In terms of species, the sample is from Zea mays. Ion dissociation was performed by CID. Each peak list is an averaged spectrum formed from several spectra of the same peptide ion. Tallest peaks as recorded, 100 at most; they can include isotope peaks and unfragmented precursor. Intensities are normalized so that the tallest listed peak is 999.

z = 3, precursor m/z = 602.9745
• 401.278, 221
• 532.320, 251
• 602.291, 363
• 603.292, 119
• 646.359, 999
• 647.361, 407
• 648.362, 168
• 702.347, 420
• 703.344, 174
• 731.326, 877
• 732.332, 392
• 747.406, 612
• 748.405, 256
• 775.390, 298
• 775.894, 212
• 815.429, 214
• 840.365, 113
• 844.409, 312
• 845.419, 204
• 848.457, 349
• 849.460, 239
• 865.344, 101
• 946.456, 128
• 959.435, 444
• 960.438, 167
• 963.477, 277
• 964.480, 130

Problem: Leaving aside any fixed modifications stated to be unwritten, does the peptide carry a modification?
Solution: Yes, record carbamidomethylation on C3.

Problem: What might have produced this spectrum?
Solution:
1. KAC(cam)LEELDTTNMLLR	almost certain

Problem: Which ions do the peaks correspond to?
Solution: 401.28 -> y3, 532.32 -> y4, 646.36 -> y5, 647.36 -> y5 iso1, 648.36 -> y5 iso2, 731.33 -> b6, 732.33 -> b6 iso1, 747.41 -> y6, 748.41 -> y6 iso1, 844.41 -> b7, 845.42 -> b7 iso1, 848.46 -> y7, 849.46 -> y7 iso1, 946.46 -> y8-NH3, 959.44 -> b8, 960.44 -> b8 iso1, 963.48 -> y8, 964.48 -> y8 iso1

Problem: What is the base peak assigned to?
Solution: m/z 646.359 is labelled y5, which refers to the last 5 residues (NMLLR), charge 1+.

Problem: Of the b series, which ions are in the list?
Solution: b6, b7 and b8.

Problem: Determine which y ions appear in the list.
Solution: y3, y4, y5, y6, y7 and y8.

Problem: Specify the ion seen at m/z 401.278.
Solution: The m/z 401.278 peak is y3, meaning the last 3 residues (LLR), charge 1+.